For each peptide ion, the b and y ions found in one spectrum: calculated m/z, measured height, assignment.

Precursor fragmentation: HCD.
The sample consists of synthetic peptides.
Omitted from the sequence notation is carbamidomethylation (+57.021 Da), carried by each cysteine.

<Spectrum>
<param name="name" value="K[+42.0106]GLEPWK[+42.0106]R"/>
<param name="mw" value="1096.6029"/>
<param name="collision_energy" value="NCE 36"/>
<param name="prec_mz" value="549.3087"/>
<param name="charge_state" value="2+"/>
<mass_to_charge>175.119 228.134 314.682 341.218 345.224 470.261 531.304 628.357 757.399 870.483 927.505</mass_to_charge>
<rel_int>13 38 5 37 5 4 5 100 23 18 39</rel_int>
<assignment>"y1" "b2" "y4^2+" "b3" "y2" "b4" "y3" "y4" "y5" "y6" "y7"</assignment>
</Spectrum>

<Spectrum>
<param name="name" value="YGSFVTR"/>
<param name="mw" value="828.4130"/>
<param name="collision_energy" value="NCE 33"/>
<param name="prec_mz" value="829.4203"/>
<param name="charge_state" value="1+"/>
<mass_to_charge>175.119 221.092 276.167 308.124 375.235 455.193 522.303 554.261 609.336 655.309</mass_to_charge>
<rel_int>100 13 23 57 11 31 8 22 8 7</rel_int>
<assignment>"y1" "b2" "y2" "b3" "y3" "b4" "y4" "b5" "y5" "b6"</assignment>
</Spectrum>

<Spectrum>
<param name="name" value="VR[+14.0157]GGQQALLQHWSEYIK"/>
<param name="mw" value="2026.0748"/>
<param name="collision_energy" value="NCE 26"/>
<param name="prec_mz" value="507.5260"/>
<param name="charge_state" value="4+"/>
<mass_to_charge>147.113 256.651 260.197 270.192 320.680 356.198 384.235 401.877 423.260 439.571 481.740 512.294 545.769 602.311 639.335 640.353 658.854 694.372 694.881 711.390 758.401 825.414 962.473 1090.532</mass_to_charge>
<rel_int>12 26 4 2 22 13 11 4 4 9 14 42 14 82 18 22 100 89 67 24 9 16 23 5</rel_int>
<assignment>"y1" "b5^2+" "y2" "b2" "b6^2+" "b7^2+" "b4" "y9^3+" "y3" "y10^3+" "y7^2+" "b5" "y8^2+" "y9^2+" "y5" "b6" "y10^2+" "y11^2+" "b12^2+" "b7" "y12^2+" "y6" "y7" "y8"</assignment>
</Spectrum>

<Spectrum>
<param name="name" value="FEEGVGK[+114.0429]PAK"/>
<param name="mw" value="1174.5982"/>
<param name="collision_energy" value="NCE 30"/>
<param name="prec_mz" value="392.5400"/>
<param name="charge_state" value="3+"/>
<mass_to_charge>147.113 158.105 218.150 277.118 279.174 307.685 315.203 357.219 406.161 463.182 557.341 562.251 614.362 713.430 770.452 861.410</mass_to_charge>
<rel_int>28 2 18 32 4 1 100 2 6 8 20 3 28 6 6 2</rel_int>
<assignment>"y1" "y3^2+" "y2" "b2" "y4^2+" "y5^2+" "y3" "y6^2+" "b3" "b4" "y4" "b5" "y5" "y6" "y7" "b7"</assignment>
</Spectrum>

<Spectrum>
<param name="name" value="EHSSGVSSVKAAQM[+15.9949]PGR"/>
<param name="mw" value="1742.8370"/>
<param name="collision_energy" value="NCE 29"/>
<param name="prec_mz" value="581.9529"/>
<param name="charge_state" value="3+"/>
<mass_to_charge>175.119 267.109 329.193 354.141 373.684 437.732 476.229 530.782 574.298 597.263 604.287 623.832 652.343 675.324 695.859 739.375 746.361 870.395 874.456</mass_to_charge>
<rel_int>3 33 6 4 3 12 3 3 13 3 7 3 13 15 22 100 22 3 9</rel_int>
<assignment>"y1" "b2" "y3" "b3" "y7^2+" "y8^2+" "y4" "y10^2+" "y11^2+" "b6" "y5" "y12^2+" "y13^2+" "y6" "y14^2+" "y15^2+" "y7" "b9" "y8"</assignment>
</Spectrum>

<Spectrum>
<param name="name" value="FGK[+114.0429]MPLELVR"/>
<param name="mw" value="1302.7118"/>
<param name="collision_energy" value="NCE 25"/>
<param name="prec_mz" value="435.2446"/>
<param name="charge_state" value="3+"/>
<mass_to_charge>175.119 194.139 205.097 274.187 289.641 338.168 363.729 387.271 394.710 429.249 447.235 516.314 550.318 578.276 578.829 629.398 675.328 726.451 788.412 857.491 917.455</mass_to_charge>
<rel_int>10 1 4 11 3 5 19 38 3 2 8 100 6 27 3 21 6 37 7 7 3</rel_int>
<assignment>"y1" "y3^2+" "b2" "y2" "b4^2+" "b5^2+" "y6^2+" "y3" "b6^2+" "y7^2+" "b3" "y4" "y8^2+" "b4" "y9^2+" "y5" "b5" "y6" "b6" "y7" "b7"</assignment>
</Spectrum>